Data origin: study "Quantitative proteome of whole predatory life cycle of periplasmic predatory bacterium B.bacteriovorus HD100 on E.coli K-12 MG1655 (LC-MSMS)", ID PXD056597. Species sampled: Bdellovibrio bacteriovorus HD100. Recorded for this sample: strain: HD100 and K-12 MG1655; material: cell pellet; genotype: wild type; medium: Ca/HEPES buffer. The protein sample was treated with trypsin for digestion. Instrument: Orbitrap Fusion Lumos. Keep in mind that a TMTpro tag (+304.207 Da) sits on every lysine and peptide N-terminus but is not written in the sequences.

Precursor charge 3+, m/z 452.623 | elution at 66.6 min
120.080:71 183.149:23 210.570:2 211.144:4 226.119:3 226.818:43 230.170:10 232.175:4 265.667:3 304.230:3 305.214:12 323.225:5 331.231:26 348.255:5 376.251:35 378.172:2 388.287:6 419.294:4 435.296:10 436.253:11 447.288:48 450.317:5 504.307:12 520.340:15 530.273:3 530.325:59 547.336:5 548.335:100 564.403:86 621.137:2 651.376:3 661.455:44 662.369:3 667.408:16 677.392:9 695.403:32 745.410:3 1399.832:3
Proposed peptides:
1. AATFPLK, 90%
Monoisotopic mass: 1354.8470 Da | Bond coverage: 5 of 6 | Source protein: Cytochrome c domain-containing protein (Bd2529, Q6MK81) | Residues: 210-216 | Organism: Bdellovibrio bacteriovorus | Precursor neutral mass: 1354.847 Da | Order taken from the database: L6-K7
Fragment matches: b(3) at 548.335; y(2) at 564.403; imm. F at 120.080; b(3)-18 at 530.325; b(2) at 447.288; y(3) at 661.455; b(1) at 376.251; b(4) at 695.403; y(3)(2+) at 331.231; int. PL-28 at 183.149; a(4) at 667.408; a(3) at 520.340; cleaved tag at 305.214; b(4)-18 at 677.392; a(1) at 348.255; int. PL at 211.144; a(2) at 419.294